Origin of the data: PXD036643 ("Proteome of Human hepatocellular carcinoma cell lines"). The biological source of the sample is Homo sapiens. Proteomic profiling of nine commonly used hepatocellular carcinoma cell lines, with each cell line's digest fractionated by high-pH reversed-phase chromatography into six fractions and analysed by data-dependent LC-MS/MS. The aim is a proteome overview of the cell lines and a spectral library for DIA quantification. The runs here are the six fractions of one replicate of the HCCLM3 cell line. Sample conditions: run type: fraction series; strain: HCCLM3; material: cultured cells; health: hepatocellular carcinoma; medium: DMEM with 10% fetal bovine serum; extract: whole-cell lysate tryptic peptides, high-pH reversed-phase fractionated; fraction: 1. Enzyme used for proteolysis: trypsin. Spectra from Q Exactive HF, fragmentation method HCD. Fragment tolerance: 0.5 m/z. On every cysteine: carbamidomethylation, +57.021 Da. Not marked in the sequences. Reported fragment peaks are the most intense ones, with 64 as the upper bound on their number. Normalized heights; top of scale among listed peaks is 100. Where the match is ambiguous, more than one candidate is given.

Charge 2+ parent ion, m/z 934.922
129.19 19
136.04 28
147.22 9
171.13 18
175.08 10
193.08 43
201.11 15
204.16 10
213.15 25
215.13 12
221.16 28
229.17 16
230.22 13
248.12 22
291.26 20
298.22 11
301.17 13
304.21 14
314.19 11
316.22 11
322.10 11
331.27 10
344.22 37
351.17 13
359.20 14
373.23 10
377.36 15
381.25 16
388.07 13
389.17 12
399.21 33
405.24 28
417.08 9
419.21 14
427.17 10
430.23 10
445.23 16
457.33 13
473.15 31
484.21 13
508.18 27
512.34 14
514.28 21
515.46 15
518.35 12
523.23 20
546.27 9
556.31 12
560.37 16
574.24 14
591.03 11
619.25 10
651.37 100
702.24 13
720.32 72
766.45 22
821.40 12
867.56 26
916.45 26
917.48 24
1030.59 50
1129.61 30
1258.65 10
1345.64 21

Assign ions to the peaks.
147.22 y1 +K, 204.16 y2 +G, 301.17 y3 +P, 457.33 y4 +R, 514.28 y5 +G, 651.37 y6 +H, 766.45 y7 +D, 867.56 y8 +T, 1030.59 y9 +Y, 1129.61 y10 +V, 1258.65 y11 +E, 1345.64 y12 +S, 221.16 b2 +GY, 322.10 b3 +T, 129.19 y1-H2O, 304.21 b3-H2O, 821.40 b8-H2O, 193.08 a2, 381.25 a4, 136.04 imm Y

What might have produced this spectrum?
{"GYTSDSEVYTDHGRPGK": "99%"}

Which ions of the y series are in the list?
y1, y2, y3, y4, y5, y6, y7, y8, y9, y10, y11 and y12.